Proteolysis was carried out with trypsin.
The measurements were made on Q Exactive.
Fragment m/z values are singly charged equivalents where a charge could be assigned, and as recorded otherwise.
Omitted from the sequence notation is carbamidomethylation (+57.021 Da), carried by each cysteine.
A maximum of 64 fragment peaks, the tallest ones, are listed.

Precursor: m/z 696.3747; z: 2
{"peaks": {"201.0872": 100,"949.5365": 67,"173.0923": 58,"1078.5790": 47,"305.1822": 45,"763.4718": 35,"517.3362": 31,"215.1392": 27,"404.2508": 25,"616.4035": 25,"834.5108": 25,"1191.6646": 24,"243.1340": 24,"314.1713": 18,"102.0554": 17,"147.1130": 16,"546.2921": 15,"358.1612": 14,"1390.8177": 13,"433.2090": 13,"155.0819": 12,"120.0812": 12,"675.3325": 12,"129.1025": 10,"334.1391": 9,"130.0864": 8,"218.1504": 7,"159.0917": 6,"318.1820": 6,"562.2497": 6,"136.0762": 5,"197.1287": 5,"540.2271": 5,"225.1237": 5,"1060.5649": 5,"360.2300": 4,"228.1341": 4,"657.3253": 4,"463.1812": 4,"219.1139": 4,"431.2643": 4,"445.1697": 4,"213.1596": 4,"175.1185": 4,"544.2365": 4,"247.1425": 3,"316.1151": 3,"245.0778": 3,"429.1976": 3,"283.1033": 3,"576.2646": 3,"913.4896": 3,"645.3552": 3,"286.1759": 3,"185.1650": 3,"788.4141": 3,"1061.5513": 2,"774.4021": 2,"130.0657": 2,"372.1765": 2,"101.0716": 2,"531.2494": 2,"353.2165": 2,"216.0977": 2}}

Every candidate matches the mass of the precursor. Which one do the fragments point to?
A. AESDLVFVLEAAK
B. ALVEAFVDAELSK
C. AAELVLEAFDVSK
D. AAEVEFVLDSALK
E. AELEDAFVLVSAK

E. How many b and y ions match? 4 for A, 1 for B, 1 for C, 1 for D and 13 for E.

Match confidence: almost certain, 99%
Explained peaks: 147.1130 is y1 | 218.1504 is y2 | 305.1822 is y3 | 404.2508 is y4 | 517.3362 is y5 | 616.4035 is y6 | 763.4718 is y7 | 834.5108 is y8 | 949.5365 is y9 | 1078.5790 is y10 | 1191.6646 is y11 | 201.0872 is b2 | 314.1713 is b3 | 129.1025 is y1-H2O | 130.0864 is y1-NH3 | 1060.5649 is y10-H2O | 1061.5513 is y10-NH3 | 540.2271 is b5-H2O | 173.0923 is a2 | 286.1759 is a3 | 185.1650 is int VL-CO | 213.1596 is int VL | 215.1392 is int EL-CO | 219.1139 is int AF | 225.1237 is int EL-H2O | 243.1340 is int EL | 245.0778 is int ED | 247.1425 is int FV | 316.1151 is int EDA | 318.1820 is int AFV | 334.1391 is int DAF | 358.1612 is int LED | 360.2300 is int FVL | 372.1765 is int ELE | 429.1976 is int LEDA | 431.2643 is int AFVL | 433.2090 is int DAFV | 463.1812 is int EDAF | 102.0554 is immonium E | 120.0812 is immonium F